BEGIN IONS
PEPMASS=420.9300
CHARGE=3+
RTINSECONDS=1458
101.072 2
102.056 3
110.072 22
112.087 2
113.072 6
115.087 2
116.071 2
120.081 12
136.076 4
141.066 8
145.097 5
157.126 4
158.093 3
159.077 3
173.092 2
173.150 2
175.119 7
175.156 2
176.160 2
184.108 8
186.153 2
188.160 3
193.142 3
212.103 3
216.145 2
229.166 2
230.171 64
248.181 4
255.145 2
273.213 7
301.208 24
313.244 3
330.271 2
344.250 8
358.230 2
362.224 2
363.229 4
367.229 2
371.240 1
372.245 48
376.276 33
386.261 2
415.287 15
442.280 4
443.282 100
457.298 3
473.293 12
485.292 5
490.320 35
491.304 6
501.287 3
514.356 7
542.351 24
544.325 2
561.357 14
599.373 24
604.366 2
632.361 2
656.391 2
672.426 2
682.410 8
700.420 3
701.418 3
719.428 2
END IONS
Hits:
1) [+229.1629]-AAAVGTANK[+229.1629] 99%
Modified residues: a TMT 6/10/11-plex tag on the N-terminus and a TMT 6/10/11-plex tag on K9 | Chemical formula: C49[13C]8H99N13[15N]2O16 | Intensity explained: 75% | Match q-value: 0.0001 | From protein: Vinculin (Vcl, Q64727) | Location: 647-655 | Species: Mus musculus | Measured neutral mass: 1259.768 Da | Stretches of unproven order: none
Fragment assignments: 141.066 [internal-GT-18]; 145.097 [internal-TA-28]; 159.077 [internal-GT]; 173.092 [internal-TA]; 230.171 [cleaved tag]; 273.213 [a1]; 301.208 [b1]; 344.250 [a2]; 372.245 [b2]; 376.276 [y1]; 415.287 [a3]; 443.282 [b3]; 473.293 [y2-17]; 490.320 [y2]; 514.356 [a4]; 542.351 [b4]; 544.325 [y3-17]; 561.357 [y3]; 599.373 [b5]; 672.426 [a6]; 682.410 [b6-18]; 700.420 [b6]; 701.418 [y5-18]; 719.428 [y5]

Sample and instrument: Derived from Mus musculus. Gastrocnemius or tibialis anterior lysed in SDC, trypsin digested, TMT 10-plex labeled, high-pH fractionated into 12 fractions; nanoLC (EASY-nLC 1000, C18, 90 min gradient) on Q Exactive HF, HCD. Sample details: material: skeletal muscle. Protein cleavage by trypsin. The measurements were made on Q Exactive HF.